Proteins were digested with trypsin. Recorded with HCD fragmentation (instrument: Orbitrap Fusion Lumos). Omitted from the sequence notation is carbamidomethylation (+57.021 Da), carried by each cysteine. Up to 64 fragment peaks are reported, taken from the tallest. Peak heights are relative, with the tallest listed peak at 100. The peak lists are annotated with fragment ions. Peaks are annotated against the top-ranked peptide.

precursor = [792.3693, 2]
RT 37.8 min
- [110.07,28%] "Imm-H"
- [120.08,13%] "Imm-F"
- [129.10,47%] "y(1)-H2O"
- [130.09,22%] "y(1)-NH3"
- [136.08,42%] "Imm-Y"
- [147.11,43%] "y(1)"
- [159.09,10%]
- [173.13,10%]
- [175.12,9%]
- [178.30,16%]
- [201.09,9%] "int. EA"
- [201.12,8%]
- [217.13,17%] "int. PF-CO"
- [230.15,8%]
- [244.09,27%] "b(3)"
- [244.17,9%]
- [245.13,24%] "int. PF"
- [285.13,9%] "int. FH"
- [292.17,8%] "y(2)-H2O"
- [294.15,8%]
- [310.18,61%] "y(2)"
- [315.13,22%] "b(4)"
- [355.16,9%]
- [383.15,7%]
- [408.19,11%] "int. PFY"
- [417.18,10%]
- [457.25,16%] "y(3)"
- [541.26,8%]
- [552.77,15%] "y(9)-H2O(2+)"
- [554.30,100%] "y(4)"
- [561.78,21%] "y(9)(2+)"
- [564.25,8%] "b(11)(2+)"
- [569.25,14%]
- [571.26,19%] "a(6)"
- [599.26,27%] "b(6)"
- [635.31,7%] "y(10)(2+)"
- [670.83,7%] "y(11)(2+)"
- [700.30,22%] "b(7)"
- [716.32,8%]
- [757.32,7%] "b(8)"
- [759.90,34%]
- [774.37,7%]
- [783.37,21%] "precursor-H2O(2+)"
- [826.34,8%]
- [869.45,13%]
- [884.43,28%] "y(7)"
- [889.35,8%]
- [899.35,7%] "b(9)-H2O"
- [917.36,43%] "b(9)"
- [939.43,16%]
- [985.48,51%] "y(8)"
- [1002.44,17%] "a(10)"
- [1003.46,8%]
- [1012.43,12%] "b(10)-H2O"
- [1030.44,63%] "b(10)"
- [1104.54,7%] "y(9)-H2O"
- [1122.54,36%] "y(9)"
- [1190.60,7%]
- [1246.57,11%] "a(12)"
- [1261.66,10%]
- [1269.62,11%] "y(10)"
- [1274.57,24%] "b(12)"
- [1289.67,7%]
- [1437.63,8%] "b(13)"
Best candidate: GGEAFHTGCIPFYK
Est. probability: 0.99
Modified residues: only the fixed ones
Calculated mass: 1582.7238 Da
Bond coverage: 11 of 13
Neutral mass: 1582.724 Da
Order not shown by the fragments: G1-E3